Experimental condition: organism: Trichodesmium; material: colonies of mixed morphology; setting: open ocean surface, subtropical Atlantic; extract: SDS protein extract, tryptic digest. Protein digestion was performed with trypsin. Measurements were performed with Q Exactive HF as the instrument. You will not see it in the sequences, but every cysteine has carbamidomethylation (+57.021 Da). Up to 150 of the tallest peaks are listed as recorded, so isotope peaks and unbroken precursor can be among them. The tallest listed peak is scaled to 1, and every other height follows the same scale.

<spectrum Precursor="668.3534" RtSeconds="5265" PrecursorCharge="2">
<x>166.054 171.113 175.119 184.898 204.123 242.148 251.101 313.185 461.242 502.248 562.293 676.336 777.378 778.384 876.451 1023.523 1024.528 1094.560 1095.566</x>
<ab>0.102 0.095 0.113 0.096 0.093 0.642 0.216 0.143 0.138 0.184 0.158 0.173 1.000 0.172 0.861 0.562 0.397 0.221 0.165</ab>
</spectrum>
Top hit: AAVAFVTNTASQR
Assignment confidence: 99%
Theoretical neutral mass: 1334.6943 Da | Share of listed intensity explained: 88% | Backbone bonds with an ion: 8 of 12 | Observed mass: 1334.692 Da | Specificity: one end was not made by the enzyme | Stretches of unproven order: A1-V3, A10-Q12
Marked peaks:
  171.113 internal AV
  175.119 y(1)
  242.148 b(3)
  313.185 b(4)
  461.242 y(4)
  562.293 y(5)
  676.336 y(6)
  777.378 y(7)
  778.384 y(7) isotope
  876.451 y(8)
  1023.523 y(9)
  1024.528 y(9) isotope
  1094.560 y(10)
  1095.566 y(10) isotope